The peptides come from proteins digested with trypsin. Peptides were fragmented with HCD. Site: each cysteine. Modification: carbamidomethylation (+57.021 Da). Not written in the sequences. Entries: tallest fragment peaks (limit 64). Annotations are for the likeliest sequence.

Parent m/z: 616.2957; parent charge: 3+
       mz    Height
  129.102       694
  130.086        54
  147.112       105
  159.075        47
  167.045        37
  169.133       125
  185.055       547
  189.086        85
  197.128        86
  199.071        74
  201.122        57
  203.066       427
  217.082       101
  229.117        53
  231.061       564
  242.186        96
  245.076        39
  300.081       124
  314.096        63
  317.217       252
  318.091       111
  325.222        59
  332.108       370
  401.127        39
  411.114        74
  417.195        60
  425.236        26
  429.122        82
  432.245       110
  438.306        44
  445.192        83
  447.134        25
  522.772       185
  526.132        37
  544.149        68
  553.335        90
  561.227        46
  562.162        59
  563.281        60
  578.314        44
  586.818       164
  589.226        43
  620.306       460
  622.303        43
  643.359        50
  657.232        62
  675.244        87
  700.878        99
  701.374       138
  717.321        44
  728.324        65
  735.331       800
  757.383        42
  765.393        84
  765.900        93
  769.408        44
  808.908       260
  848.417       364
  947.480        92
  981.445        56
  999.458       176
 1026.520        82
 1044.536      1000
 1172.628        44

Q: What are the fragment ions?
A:
147.112 → y1 +K
317.217 → y3 +GI
432.245 → y4 +D
563.281 → y5 +M
620.306 → y6 +G
735.331 → y7 +D
848.417 → y8 +I
947.480 → y9 +V
1044.536 → y10 +P
522.772 → y10^2
1172.628 → y11 +K
586.818 → y11^2
643.359 → y12^2 +L
700.878 → y13^2 +D
765.393 → y14^2 +E
808.908 → y15^2 +S
231.061 → b2 +DD
318.091 → b3 +S
447.134 → b4 +E
562.162 → b5 +D
675.244 → b6 +L
999.458 → b9 +KPV
129.102 → y1-H2O
130.086 → y1-NH3
242.186 → y2-H2O
717.321 → y7-H2O
1026.520 → y10-H2O
300.081 → b3-H2O
429.122 → b4-H2O
544.149 → b5-H2O
657.232 → b6-H2O
981.445 → b9-H2O
203.066 → a2
169.133 → internal PV-CO
189.086 → internal SE-CO
197.128 → internal PV
199.071 → internal SE-H2O
201.122 → internal DL-CO
217.082 → internal SE
229.117 → internal DL
245.076 → internal ED
314.096 → internal DSE-H2O
325.222 → internal KPV
332.108 → internal DSE
425.236 → internal PVID
438.306 → internal LKPV
445.192 → internal SEDL
701.374 → y13^2 M+1
765.900 → y14^2 M+1

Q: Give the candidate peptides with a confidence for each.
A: DDSEDLKPVIDGMDGIK
Match probability: 99%
Also possible: -

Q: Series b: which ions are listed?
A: b2, b3, b4, b5, b6 and b9.

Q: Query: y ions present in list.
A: y1, y3, y4, y5, y6, y7, y8, y9, y10, y11, y12, y13, y14 and y15.